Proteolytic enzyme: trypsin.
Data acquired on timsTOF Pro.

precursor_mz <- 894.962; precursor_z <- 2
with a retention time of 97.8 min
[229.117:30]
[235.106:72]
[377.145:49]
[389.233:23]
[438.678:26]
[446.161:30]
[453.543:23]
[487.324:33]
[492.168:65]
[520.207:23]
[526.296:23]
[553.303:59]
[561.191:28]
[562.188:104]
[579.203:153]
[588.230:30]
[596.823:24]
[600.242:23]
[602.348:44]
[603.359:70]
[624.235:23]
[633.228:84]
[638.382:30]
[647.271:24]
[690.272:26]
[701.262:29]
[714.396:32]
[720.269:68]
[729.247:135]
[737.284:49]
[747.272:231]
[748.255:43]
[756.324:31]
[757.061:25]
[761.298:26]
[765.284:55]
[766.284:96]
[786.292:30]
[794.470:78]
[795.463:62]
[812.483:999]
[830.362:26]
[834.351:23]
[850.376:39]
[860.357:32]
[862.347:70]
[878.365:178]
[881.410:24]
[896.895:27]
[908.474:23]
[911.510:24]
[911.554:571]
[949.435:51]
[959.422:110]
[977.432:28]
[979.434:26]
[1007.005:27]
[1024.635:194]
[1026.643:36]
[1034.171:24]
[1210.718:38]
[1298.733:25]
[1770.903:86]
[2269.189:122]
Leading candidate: DFNDSWIVPIDNLLK (0.99)
Mods: none
Intensity explained: 66%
Cleavages seen: 8 of 14
Explained peaks: 812.483 (y7) | 911.554 (y8) | 747.272 (b6-H2O) | 1024.635 (y9) | 878.365 (b7) | 579.203 (b5) | 959.422 (b8-H2O) | 794.470 (y7-H2O) | 235.106 (a2) | 492.168 (b4) | 795.463 (y7-NH3) | 765.284 (b6) | 949.435 (a8) | 377.145 (b3) | 737.284 (a6) | 602.348 (y5) | 748.255 (b6-NH3) | 850.376 (a7) | 1210.718 (y10) | 487.324 (y4) | 860.357 (b7-H2O) | 229.117 (ID internal) | 561.191 (b5-H2O) | 977.432 (b8)